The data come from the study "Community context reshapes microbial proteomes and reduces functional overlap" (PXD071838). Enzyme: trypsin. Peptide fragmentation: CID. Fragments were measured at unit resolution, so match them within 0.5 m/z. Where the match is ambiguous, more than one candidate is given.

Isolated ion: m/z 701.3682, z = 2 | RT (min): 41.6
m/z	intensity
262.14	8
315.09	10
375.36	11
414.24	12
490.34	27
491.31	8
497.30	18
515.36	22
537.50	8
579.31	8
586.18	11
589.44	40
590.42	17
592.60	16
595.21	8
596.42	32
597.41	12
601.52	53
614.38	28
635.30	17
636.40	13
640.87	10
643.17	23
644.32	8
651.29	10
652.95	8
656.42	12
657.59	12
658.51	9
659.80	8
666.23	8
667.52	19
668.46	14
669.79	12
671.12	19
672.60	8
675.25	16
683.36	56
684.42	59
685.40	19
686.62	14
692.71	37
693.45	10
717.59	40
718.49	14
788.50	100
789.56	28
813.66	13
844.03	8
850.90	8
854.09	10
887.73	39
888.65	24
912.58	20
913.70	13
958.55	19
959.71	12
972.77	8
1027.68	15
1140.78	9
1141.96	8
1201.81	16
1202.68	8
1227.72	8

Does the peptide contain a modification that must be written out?
No, none to report.

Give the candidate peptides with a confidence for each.
* TVNEAVAQVDISR | very strong

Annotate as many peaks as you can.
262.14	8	y2
315.09	10	?
375.36	11	y3
414.24	12	?
490.34	27	y4
491.31	8	y4 isotope
497.30	18	b5-H2O
515.36	22	b5
537.50	8	?
579.31	8	?
586.18	11	?
589.44	40	y5
590.42	17	y5 isotope
592.60	16	?
595.21	8	?
596.42	32	b6-H2O
597.41	12	?
601.52	53	y11 2+
614.38	28	b6
635.30	17	?
636.40	13	?
640.87	10	?
643.17	23	?
644.32	8	?
651.29	10	?
652.95	8	?
656.42	12	?
657.59	12	?
658.51	9	?
659.80	8	?
666.23	8	?
667.52	19	b7-H2O
668.46	14	?
669.79	12	?
671.12	19	?
672.60	8	?
675.25	16	?
683.36	56	?
684.42	59	?
685.40	19	?
686.62	14	?
692.71	37	p-H2O 2+
693.45	10	?
717.59	40	y6
718.49	14	y6 isotope
788.50	100	y7
789.56	28	y7 isotope
813.66	13	?
844.03	8	?
850.90	8	?
854.09	10	?
887.73	39	y8
888.65	24	y8 isotope
912.58	20	b9
913.70	13	b9 isotope
958.55	19	y9
959.71	12	y9 isotope
972.77	8	?
1027.68	15	b10
1140.78	9	b11
1141.96	8	?
1201.81	16	y11
1202.68	8	y11 isotope
1227.72	8	b12